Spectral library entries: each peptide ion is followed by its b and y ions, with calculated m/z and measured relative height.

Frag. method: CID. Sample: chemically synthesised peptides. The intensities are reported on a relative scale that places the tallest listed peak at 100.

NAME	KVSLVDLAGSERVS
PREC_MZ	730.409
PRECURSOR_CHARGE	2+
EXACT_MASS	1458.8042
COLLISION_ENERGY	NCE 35
- 228.1707 5 <b2>
- 315.2027 4 <b3>
- 353.1799 1 <y7++>
- 361.2194 11 <y3>
- 378.2367 1 <b7++>
- 413.7553 1 <b8++>
- 428.2867 9 <b4>
- 442.2660 1 <b9++>
- 467.2354 1 <y9++>
- 490.2620 7 <y4>
- 516.7697 1 <y10++>
- 527.3552 24 <b5>
- 550.3033 2 <b11++>
- 573.3117 1 <y11++>
- 577.2940 17 <y5>
- 628.3539 44 <b12++>
- 634.3155 91 <y6>
- 642.3821 60 <b6>
- 666.3619 11 <y13++>
- 677.8881 93 <b13++>
- 705.3526 63 <y7>
- 755.4662 19 <b7>
- 818.4366 95 <y8>
- 826.5033 42 <b8>
- 883.5247 8 <b9>
- 933.4636 100 <y9>
- 970.5568 5 <b10>
- 1032.5320 49 <y10>
- 1099.5994 8 <b11>
- 1145.6161 19 <y11>
- 1232.6481 81 <y12>
- 1255.7004 1 <b12>
- 1331.7166 29 <y13>

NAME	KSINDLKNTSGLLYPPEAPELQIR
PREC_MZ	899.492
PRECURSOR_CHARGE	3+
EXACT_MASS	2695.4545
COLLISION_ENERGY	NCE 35
- 265.1765 1 <y4++>
- 288.2030 1 <y2>
- 329.2183 1 <b3>
- 336.1898 1 <b6++>
- 378.2242 1 <y6++>
- 400.2372 1 <b7++>
- 416.2616 1 <y3>
- 443.2613 2 <b4>
- 457.2587 1 <b8++>
- 478.2640 1 <y8++>
- 507.7826 1 <b9++>
- 526.7904 9 <y9++>
- 529.3456 3 <y4>
- 551.2986 1 <b10++>
- 558.2882 4 <b5>
- 575.3168 70 <y10++>
- 636.3513 13 <b12++>
- 656.8484 6 <y11++>
- 658.3882 5 <y5>
- 671.3723 9 <b6>
- 692.8934 14 <b13++>
- 755.4410 21 <y6>
- 774.4250 95 <b14++>
- 798.4432 3 <y14++>
- 799.4672 6 <b7>
- 822.9514 15 <b15++>
- 826.4781 14 <y7>
- 871.4778 14 <b16++>
- 892.4831 1 <y16++>
- 913.5101 3 <b8>
- 935.9991 3 <b17++>
- 949.5045 3 <y17++>
- 955.5208 10 <y8>
- 971.5176 10 <b18++>
- 1013.5520 2 <y18++>
- 1014.5579 4 <b9>
- 1052.5735 24 <y9>
- 1070.0940 8 <y19++>
- 1084.5653 2 <b20++>
- 1101.5898 3 <b10>
- 1127.6075 2 <y20++>
- 1141.1073 2 <b21++>
- 1149.6262 100 <y10>
- 1158.6113 1 <b11>
- 1184.6290 2 <y21++>
- 1261.6787 2 <b23++>
- 1271.6954 4 <b12>
- 1284.6870 5 <y23++>
- 1312.6896 16 <y11>
- 1384.7794 8 <b13>
- 1425.7737 3 <y12>
- 1538.8577 7 <y13>
- 1547.8428 33 <b14>
- 1595.8792 1 <y14>
- 1644.8955 1 <b15>
- 1682.9113 1 <y15>
- 1783.9589 1 <y16>
- 1870.9908 1 <b17>

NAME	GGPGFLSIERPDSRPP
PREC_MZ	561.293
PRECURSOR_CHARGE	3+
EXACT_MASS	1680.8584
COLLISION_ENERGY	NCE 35
- 185.1159 2 <y3++>
- 212.1030 2 <b3>
- 213.1234 1 <y2>
- 269.1244 7 <b4>
- 286.1454 2 <y5++>
- 334.6718 3 <y6++>
- 369.2245 2 <y3>
- 412.7223 9 <y7++>
- 416.1928 26 <b5>
- 456.2565 8 <y4>
- 477.2436 18 <y8++>
- 507.7720 26 <b10++>
- 529.2769 42 <b6>
- 533.7856 43 <y9++>
- 556.2984 3 <b11++>
- 571.2834 1 <y5>
- 577.3016 69 <y10++>
- 613.8118 2 <b12++>
- 616.3090 6 <b7>
- 633.8437 100 <y11++>
- 657.3279 6 <b13++>
- 668.3362 16 <y6>
- 707.3779 39 <y12++>
- 729.3930 6 <b8>
- 735.8886 27 <y13++>
- 783.9048 20 <b15++>
- 784.4150 22 <y14++>
- 812.9257 8 <y15++>
- 824.4373 1 <y7>
- 858.4356 5 <b9>
- 1014.5367 1 <b10>
- 1066.5640 1 <y9>